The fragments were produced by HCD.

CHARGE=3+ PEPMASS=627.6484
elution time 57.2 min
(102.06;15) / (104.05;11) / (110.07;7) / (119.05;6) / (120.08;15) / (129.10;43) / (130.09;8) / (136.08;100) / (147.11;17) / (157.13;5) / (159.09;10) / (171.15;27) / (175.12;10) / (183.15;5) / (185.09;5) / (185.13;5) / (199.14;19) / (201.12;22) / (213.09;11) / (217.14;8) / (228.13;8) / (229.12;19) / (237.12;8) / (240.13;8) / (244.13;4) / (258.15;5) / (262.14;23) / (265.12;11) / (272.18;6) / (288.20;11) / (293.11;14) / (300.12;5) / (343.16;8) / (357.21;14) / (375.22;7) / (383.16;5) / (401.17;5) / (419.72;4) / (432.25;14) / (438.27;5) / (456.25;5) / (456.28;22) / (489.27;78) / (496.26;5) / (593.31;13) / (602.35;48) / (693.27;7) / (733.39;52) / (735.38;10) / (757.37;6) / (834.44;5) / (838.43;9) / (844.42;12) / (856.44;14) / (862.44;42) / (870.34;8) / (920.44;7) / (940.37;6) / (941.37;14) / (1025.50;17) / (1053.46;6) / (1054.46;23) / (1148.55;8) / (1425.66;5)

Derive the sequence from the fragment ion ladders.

The precursor ion at m/z 627.6484 carries charge 3+, so its neutral mass is 1879.923 Da.

y ladder, starting at 19.018 for water plus a proton, read from the C-terminus:
y1 147.11: +128.09 = K
y2 262.14: +115.03 = D
y3 375.22: +113.08 = L/I
y4 432.25: +57.03 = G
y5 489.27: +57.02 = G
y6 602.35: +113.08 = L/I
y7 733.39: +131.04 = M
y8 862.44: +129.05 = E
y9 1025.50: +163.06 = Y
y 1425.66: +400.16 = a stretch that the mass alone does not identify
From: last y ion; to: whole peptide (MH+); difference: 455.27 = a stretch that the mass alone does not identify

Start at 1.007 (a proton) and follow the b series from the N-terminus:
b2 229.12: +228.11 = tentatively D + L/I, or E + V, or M + P, order unknown
b3 357.21: +128.09 = K
b4 456.28: +99.07 = V
b 856.44: +400.16 = a stretch that the mass alone does not identify
b 1148.55: +292.11 = tentatively E + Y, order unknown

These steps get as far as (228.11 Da)KV(400.16 Da)YEMLGGLDK, leaving the gaps open. Leu and Ile weigh the same, so both are written L.

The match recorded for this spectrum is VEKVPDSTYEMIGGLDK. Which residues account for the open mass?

VE accounts for the 228.11 gap (calc. 228.111).
PDST accounts for the 400.16 gap (calc. 400.159).
Whole peptide: calculated 1879.924 Da, measured 1879.923.

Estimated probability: 0.99
Marked peaks:
imm. E 102.06
imm. M 104.05
y1-H2O 129.10
y1-NH3 130.09
imm. Y 136.08
y1 147.11
internal PD-CO 185.09
a2 201.12
internal PD 213.09
internal IGG 228.13
b2 229.12
internal TY-CO 237.12
internal EK-H2O 240.13
y2-H2O 244.13
internal EK 258.15
y2 262.14
internal TY 265.12
internal YE 293.11
internal PDS 300.12
internal GGLD 343.16
b3 357.21
y3 375.22
internal PDST 401.17
b8-H2O 2+ 419.72
y4 432.25
b4-H2O 438.27
b4 456.28
y5 489.27
y6 602.35
internal PDSTYE 693.27
y7 733.39
b8-H2O 838.43
y8-H2O 844.42
b8 856.44
y8 862.44
y9 1025.50
b10 1148.55
y13 1425.66